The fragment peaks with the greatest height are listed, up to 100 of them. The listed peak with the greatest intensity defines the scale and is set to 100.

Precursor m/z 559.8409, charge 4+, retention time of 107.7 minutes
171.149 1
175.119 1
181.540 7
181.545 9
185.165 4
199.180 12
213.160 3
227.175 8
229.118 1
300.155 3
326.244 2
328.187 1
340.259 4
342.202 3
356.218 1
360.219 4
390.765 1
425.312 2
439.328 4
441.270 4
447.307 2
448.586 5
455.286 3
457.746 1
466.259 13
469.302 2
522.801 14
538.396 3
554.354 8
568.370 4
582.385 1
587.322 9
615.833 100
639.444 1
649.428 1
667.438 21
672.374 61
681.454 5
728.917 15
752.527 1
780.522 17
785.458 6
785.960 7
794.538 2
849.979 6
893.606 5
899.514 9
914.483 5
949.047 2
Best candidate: LLIVVELLLGEIPDRLQFR
Certainty: 99%
Competing matches: none found
Formula: C105H178N26O27
Calculated mass: 2235.3355 Da
Mass error: -0.4 ppm
Explained intensity: 90%
Backbone bonds with an ion: 13 of 18
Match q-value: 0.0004
From protein: 26S proteasome non-ATPase regulatory subunit 3 (PSMD3, O43242)
Taxon: Homo sapiens
Order not shown by the fragments: P13-D14, R15-F18
Peak assignments:
y1: 175.12
y5++: 360.22
y7++: 466.26
y8++: 522.80
y9++: 587.32
y10++: 615.83
y11++: 672.37
y11+++: 448.59
y12++: 728.92
y13++: 785.46
y14++: 849.98
y15++: 899.51
y16++: 949.05
b2: 227.18
b3: 340.26
b4: 439.33
b5: 538.40
b6: 667.44
b7: 780.52
b8: 893.61
y7-NH3: 914.48
y7-NH3++: 457.75
b6-H2O: 649.43
a2: 199.18
a6: 639.44
a7: 752.53
internal IV-CO: 185.17
internal IV: 213.16
internal VE: 229.12
internal LGE: 300.16
internal LIV: 326.24
internal VVE: 328.19
internal VEL: 342.20
internal ELL: 356.22
internal LIVV: 425.31
internal IVVE: 441.27
internal VELL: 455.29
internal ELLL: 469.30
y13++ isotope: 785.96

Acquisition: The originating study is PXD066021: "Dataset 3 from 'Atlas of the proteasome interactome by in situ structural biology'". The sample was prepared from Homo sapiens. Recorded for this sample: strain: HCT116; material: cells; genotype: RPN11 biotin-TEV tagged knock-in; treatment: in situ SDA UV crosslinking. Digestion of the proteins employed trypsin. The measurements were made on Orbitrap Eclipse.